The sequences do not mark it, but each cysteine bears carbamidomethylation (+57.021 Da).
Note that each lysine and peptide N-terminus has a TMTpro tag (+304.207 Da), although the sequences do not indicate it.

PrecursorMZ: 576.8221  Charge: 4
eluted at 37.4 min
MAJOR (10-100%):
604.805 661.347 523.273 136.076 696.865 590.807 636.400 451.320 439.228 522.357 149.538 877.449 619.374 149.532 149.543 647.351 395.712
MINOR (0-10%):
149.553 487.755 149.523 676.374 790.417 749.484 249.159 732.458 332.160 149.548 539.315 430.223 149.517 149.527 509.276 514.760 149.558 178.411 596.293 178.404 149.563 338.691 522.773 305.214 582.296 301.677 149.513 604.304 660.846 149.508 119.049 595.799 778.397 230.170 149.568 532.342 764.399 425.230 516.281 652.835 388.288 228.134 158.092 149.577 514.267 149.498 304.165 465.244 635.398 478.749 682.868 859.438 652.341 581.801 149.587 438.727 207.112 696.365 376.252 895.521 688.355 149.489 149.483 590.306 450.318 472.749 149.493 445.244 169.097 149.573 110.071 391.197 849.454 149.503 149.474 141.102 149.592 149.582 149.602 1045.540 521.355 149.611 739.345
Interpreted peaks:
Imm-H: 110.071
Imm-Y: 136.076
int PA-CO: 141.102
int PA: 169.097
int IN: 228.134
intact tag: 305.214
int PAY: 332.160
b3 2+: 338.691
b1: 376.252
int YIN: 391.197
b4 2+: 395.712
b5-H2O 2+: 430.223
b5 2+: 439.228
int PAYL: 445.244
y1: 451.320
b6-H2O 2+: 478.749
b6 2+: 487.755
b7-H2O 2+: 514.267
b7-NH3 2+: 514.760
int PAYLA: 516.281
y2: 522.357
b7 2+: 523.273
b2: 539.315
b8-H2O 2+: 595.799
b8-NH3 2+: 596.293
b8 2+: 604.805
y3-NH3: 619.374
y3: 636.400
b9-H2O 2+: 652.341
b9-NH3 2+: 652.835
b9 2+: 661.347
b3: 676.374
b10-NH3 2+: 688.355
b10 2+: 696.865
y4-NH3: 732.458
y4: 749.484
b11 2+: 778.397
b4: 790.417
a5: 849.454
b5-H2O: 859.438
b5: 877.449
y5-NH3: 895.521
b7: 1045.540
Shortlist:
1. AYHNSPAYLAYINAK (confidence 0.99)
Formula: C95[13C]14H164N22[15N]4O28 | Monoisotopic mass: 2303.2559 Da | Precursor mass error: +1.5 ppm | Bonds covered: 14 of 14 | Order taken from the database: none

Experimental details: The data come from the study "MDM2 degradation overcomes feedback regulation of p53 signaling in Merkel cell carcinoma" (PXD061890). Organism(s): Homo sapiens. Digestion was done with trypsin. Recorded with HCD fragmentation (instrument: Orbitrap Fusion Lumos).